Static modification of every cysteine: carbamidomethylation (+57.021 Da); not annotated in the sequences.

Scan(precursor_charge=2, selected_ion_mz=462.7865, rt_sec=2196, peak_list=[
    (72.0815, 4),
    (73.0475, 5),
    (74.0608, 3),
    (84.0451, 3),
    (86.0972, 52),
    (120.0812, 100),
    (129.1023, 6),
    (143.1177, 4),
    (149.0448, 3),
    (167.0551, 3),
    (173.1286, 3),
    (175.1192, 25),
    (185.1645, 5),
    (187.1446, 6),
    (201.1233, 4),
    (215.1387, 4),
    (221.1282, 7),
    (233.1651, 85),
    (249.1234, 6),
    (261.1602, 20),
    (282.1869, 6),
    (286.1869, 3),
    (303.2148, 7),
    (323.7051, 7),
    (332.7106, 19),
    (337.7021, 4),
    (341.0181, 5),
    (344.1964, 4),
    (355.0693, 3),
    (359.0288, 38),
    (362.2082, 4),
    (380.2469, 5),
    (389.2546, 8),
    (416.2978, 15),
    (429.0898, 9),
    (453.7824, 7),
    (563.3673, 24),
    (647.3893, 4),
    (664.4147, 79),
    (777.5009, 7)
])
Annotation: 175.1192 y1; 303.2148 y2; 416.2978 y3; 563.3673 y4; 282.1869 y4^2; 664.4147 y5; 332.7106 y5^2; 777.5009 y6; 389.2546 y6^2; 261.1602 b2; 362.2082 b3; 286.1869 y2-NH3; 647.3893 y5-NH3; 323.7051 y5-H2O^2; 380.2469 y6-H2O^2; 344.1964 b3-H2O; 233.1651 a2; 453.7824 parent-H2O^2; 187.1446 int(LT-CO); 215.1387 int(LT); 221.1282 int(TF-CO); 249.1234 int(TF); 74.0608 immonium T; 86.0972 immonium L/I; 120.0812 immonium F
Shortlist:
#1 FLTFIKR, probability 0.99
Modified residues: none
Monoisotopic mass: 923.5593 Da
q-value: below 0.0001
Protein's organism: Frankia alni
Neutral mass: 923.558 Da
Residues the ladder does not order: none

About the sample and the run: Species sampled: Frankia alni ACN14a. Sample conditions: strain: ACN14a. Proteins were proteolysed with trypsin. Recorded on Q Exactive.